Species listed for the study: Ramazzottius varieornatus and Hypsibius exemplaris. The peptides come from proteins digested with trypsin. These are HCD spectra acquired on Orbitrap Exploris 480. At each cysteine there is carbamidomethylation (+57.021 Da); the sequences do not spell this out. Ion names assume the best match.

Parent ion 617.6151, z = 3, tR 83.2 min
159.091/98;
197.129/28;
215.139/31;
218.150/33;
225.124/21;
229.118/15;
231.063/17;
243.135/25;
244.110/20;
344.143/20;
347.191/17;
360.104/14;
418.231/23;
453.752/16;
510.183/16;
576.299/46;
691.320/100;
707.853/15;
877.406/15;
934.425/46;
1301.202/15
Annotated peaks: y2 (218.150), y3 (347.191), y4 (418.231), y6 (576.299), y7 (691.320), y8 (877.406), y9 (934.425), b2 (243.135), b2-H2O (225.124), a2 (215.139), int. LD (229.118), int. DD (231.063), int. GW (244.110), int. LDD (344.143), int. DDE (360.104), imm(W) (159.091)
Plausible peptides:
#1 ELLDDETTGWDSAAEAK, probability 99%
Mods: none
Backbone bonds with an ion: 8 of 16
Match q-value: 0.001
Measured neutral mass: 1849.823 Da